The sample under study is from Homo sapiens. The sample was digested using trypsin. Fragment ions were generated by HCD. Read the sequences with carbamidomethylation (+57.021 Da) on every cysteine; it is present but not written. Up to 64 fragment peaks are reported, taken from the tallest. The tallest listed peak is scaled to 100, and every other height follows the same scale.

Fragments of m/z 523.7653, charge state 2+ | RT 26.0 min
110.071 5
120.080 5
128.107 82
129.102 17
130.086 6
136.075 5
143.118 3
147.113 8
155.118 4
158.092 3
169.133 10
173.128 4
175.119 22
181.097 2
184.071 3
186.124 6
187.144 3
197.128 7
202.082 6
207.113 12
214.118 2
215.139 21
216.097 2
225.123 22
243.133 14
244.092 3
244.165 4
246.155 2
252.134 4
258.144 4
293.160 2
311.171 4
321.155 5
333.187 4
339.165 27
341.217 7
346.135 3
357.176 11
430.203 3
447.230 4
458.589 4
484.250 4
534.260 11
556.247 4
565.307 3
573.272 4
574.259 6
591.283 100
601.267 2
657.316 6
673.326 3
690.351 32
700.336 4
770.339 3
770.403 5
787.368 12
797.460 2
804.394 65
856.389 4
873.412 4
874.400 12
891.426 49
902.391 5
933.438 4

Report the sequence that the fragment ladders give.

Precursor m/z 523.7653 at 2+ works out to 1045.516 Da neutral mass.

The y-ion series, read from the C-terminus, with a start of 19.018 (water plus a proton):
y1 175.119: +156.101 = R
y2 246.155: +71.036 = A
y3 333.187: +87.032 = S
y4 447.230: +114.043 = N
y5 534.260: +87.030 = S
y6 591.283: +57.023 = G
y7 690.351: +99.068 = V
y8 804.394: +114.043 = N
y9 891.426: +87.032 = S
Gap between the last y ion and the whole peptide (MH+): 155.10 = L/I with the terminal +42.01

b ladder as read from the N-terminus, with a proton (1.007) as the base:
b2 243.133: +242.126 = a mass that would fit E + L/I, or K + N
b3 357.176: +114.043 = N

Peptide matched to the spectrum: [Acetyl]-ISNVGSNSAR, computed mass 1045.515 Da. Caveat: nothing in these steps tells L from I.

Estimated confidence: 0.99
Fragment ions: 591.283 (y6), 128.107 (a1), 804.394 (y8), 891.426 (y9), 690.351 (y7), 339.165 (b3-H2O), 175.119 (y1), 225.123 (b2-H2O), 215.139 (a2), 243.133 (b2), 874.400 (y9-NH3), 787.368 (y8-NH3), 357.176 (b3), 534.260 (y5), 202.082 (int SN), 574.259 (y6-NH3), 186.124 (int NV-CO), 447.230 (y4), 573.272 (y6-H2O), 333.187 (y3), 873.412 (y9-H2O), 346.135 (int GSNS), 184.071 (int SN-H2O), 430.203 (y4-NH3), 158.092 (y1-NH3), 673.326 (y7-NH3), 214.118 (int NV), 246.155 (y2)